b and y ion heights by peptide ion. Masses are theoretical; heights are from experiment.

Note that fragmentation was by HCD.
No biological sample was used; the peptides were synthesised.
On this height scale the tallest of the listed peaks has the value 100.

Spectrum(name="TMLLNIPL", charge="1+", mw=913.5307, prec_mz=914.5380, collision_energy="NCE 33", masses=[229.155, 233.095, 346.180, 459.264, 573.307, 686.391], heights=[58, 90, 100, 32, 35, 28], assignment=["y2", "b2", "b3", "b4", "b5", "b6"])

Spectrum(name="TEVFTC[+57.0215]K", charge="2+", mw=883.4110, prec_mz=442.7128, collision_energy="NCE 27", masses=[147.113, 231.098, 278.133, 307.143, 327.668, 330.166, 408.191, 555.260, 654.328, 783.371], heights=[3, 85, 2, 19, 2, 6, 28, 49, 100, 12], assignment=["y1", "b2", "y4(2+)", "y2", "y5(2+)", "b3", "y3", "y4", "y5", "y6"])

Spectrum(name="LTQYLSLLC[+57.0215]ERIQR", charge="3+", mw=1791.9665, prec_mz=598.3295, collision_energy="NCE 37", masses=[175.119, 215.139, 286.685, 303.178, 343.198, 351.206, 416.262, 431.222, 487.764, 506.261, 544.306, 572.363, 587.822, 644.364, 701.405, 725.895, 789.925, 809.935, 840.448, 861.436, 974.520, 1087.604, 1174.636, 1287.720], heights=[42, 17, 9, 7, 5, 2, 11, 8, 19, 3, 22, 8, 100, 88, 2, 95, 50, 2, 23, 3, 2, 1, 2, 1], assignment=["y1", "b2", "y4(2+)", "y2", "b3", "y5(2+)", "y3", "y6(2+)", "y7(2+)", "b4", "y8(2+)", "y4", "y9(2+)", "y10(2+)", "y5", "y11(2+)", "y12(2+)", "b13(2+)", "y13(2+)", "y6", "y7", "y8", "y9", "y10"])

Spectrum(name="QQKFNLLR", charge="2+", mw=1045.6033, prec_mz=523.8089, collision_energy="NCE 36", masses=[175.119, 257.124, 288.203, 395.750, 401.287, 515.330, 662.398, 790.493, 918.552], heights=[42, 3, 13, 7, 13, 59, 100, 76, 4], assignment=["y1", "b2", "y2", "y6(2+)", "y3", "y4", "y5", "y6", "y7"])

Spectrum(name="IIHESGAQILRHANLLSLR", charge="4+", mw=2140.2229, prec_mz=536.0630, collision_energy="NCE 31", masses=[175.119, 227.175, 244.663, 288.203, 364.234, 375.235, 418.717, 435.942, 452.590, 462.275, 475.259, 476.269, 488.319, 493.277, 514.283, 521.314, 531.801, 540.325, 550.325, 551.978, 580.309, 593.339, 596.867, 601.403, 609.851, 637.330, 639.026, 653.409, 676.720, 678.381, 708.367, 713.899, 715.446, 717.439, 752.957, 770.921, 781.468, 786.483, 824.984, 827.463, 836.426, 889.505, 923.542, 949.510], heights=[13, 8, 2, 5, 18, 66, 2, 2, 4, 4, 13, 2, 52, 5, 23, 2, 7, 11, 7, 4, 4, 11, 46, 19, 6, 7, 100, 47, 6, 8, 12, 4, 12, 17, 1, 17, 8, 4, 31, 4, 8, 19, 4, 1], assignment=["y1", "b2", "y4(2+)", "y2", "b3", "y3", "b8(2+)", "y11(3+)", "b12(3+)", "y8(2+)", "b9(2+)", "b13(3+)", "y4", "b4", "b14(3+)", "y14(3+)", "b10(2+)", "y9(2+)", "y15(3+)", "b15(3+)", "b5", "y16(3+)", "y10(2+)", "y5", "b11(2+)", "b6", "y17(3+)", "y11(2+)", "y18(3+)", "b12(2+)", "b7", "b13(2+)", "y6", "y12(2+)", "y13(2+)", "b14(2+)", "y14(2+)", "y7", "y15(2+)", "b15(2+)", "b8", "y16(2+)", "y8", "b9"])

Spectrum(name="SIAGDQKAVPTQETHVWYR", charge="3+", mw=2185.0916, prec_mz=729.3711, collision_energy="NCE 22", masses=[175.119, 201.123, 272.160, 338.182, 380.698, 431.222, 435.738, 444.209, 495.743, 524.262, 534.788, 559.773, 572.267, 598.817, 610.296, 623.330, 658.823, 663.338, 700.362, 708.357, 713.862, 743.875, 760.389, 771.400, 782.392, 807.923, 831.926, 861.437, 870.468, 871.952, 924.966, 929.466, 957.977, 990.479, 993.495, 1006.497, 1118.538, 1196.627, 1316.638, 1325.670, 1426.717], heights=[6, 41, 13, 4, 8, 16, 3, 8, 5, 23, 4, 5, 4, 2, 2, 17, 87, 59, 17, 16, 6, 24, 17, 14, 15, 13, 20, 13, 51, 24, 6, 7, 33, 14, 100, 5, 6, 3, 20, 3, 3], assignment=["y1", "b2", "b3", "y2", "y5(2+)", "y6(2+)", "b9(2+)", "b5", "y7(2+)", "y3", "b11(2+)", "y8(2+)", "b6", "b12(2+)", "y9(2+)", "y4", "y10(2+)", "b13(2+)", "b7", "y11(2+)", "b14(2+)", "y12(2+)", "y5", "b8", "b15(2+)", "y13(2+)", "b16(2+)", "y6", "b9", "y14(2+)", "b17(2+)", "y15(2+)", "y16(2+)", "y7", "y17(2+)", "b18(2+)", "y8", "b12", "y10", "b13", "b14"])

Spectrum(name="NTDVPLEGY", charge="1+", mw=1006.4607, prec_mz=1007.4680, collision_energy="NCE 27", masses=[182.081, 216.098, 331.125, 368.145, 430.193, 481.229, 527.246, 578.282, 640.330, 677.350, 769.373, 826.394], heights=[3, 13, 19, 8, 10, 2, 3, 100, 2, 4, 3, 1], assignment=["y1", "b2", "b3", "y3", "b4", "y4", "b5", "y5", "b6", "y6", "b7", "b8"])

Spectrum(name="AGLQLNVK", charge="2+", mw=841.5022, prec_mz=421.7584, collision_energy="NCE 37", masses=[129.066, 147.113, 242.150, 246.181, 360.224, 370.208, 473.308, 483.293, 601.367, 714.451, 771.472], heights=[37, 66, 91, 59, 84, 3, 100, 2, 61, 9, 17], assignment=["b2", "y1", "b3", "y2", "y3", "b4", "y4", "b5", "y5", "y6", "y7"])

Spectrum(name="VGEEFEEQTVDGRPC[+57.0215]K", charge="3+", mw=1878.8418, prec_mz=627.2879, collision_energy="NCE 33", masses=[147.113, 157.097, 286.140, 307.143, 309.163, 366.677, 404.196, 415.182, 416.211, 466.735, 530.764, 560.297, 562.251, 595.285, 617.319, 659.806, 691.293, 732.346, 733.341, 797.862, 820.336, 831.414, 862.383, 890.894, 932.462, 948.395, 1049.442, 1060.520, 1189.563, 1318.606, 1465.674], heights=[8, 43, 21, 4, 14, 4, 27, 11, 6, 6, 8, 4, 3, 25, 71, 31, 3, 79, 76, 35, 3, 44, 21, 100, 55, 2, 2, 25, 21, 12, 4], assignment=["y1", "b2", "b3", "y2", "y5(2+)", "y6(2+)", "y3", "b4", "y7(2+)", "y8(2+)", "y9(2+)", "y4", "b5", "y10(2+)", "y5", "y11(2+)", "b6", "y6", "y12(2+)", "y13(2+)", "b7", "y7", "y14(2+)", "y15(2+)", "y8", "b8", "b9", "y9", "y10", "y11", "y12"])

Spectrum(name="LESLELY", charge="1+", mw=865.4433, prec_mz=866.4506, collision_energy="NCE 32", masses=[182.081, 243.134, 295.165, 330.166, 443.250, 572.293, 685.377], heights=[14, 80, 12, 100, 24, 16, 3], assignment=["y1", "b2", "y2", "b3", "b4", "b5", "b6"])

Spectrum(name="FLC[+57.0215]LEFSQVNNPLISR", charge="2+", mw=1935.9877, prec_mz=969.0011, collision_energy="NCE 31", masses=[175.119, 261.160, 262.151, 375.235, 421.190, 488.319, 534.274, 585.372, 663.317, 699.415, 810.385, 813.458, 897.417, 912.526, 1025.476, 1040.585, 1124.544, 1127.617, 1238.587, 1274.685, 1403.728, 1516.812, 1676.842], heights=[10, 20, 60, 21, 80, 4, 11, 67, 13, 28, 8, 82, 3, 62, 3, 44, 3, 100, 1, 94, 51, 21, 5], assignment=["y1", "b2", "y2", "y3", "b3", "y4", "b4", "y5", "b5", "y6", "b6", "y7", "b7", "y8", "b8", "y9", "b9", "y10", "b10", "y11", "y12", "y13", "y14"])

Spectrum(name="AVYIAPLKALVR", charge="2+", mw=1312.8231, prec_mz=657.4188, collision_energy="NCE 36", masses=[171.113, 175.119, 334.176, 387.271, 398.774, 434.292, 447.260, 458.309, 490.834, 572.366, 586.404, 699.488, 796.540, 867.577, 980.661, 1143.725], heights=[14, 10, 42, 3, 20, 18, 7, 7, 1, 7, 11, 8, 100, 70, 30, 19], assignment=["b2", "y1", "b3", "y3", "y7(2+)", "y8(2+)", "b4", "y4", "y9(2+)", "y10(2+)", "y5", "y6", "y7", "y8", "y9", "y10"])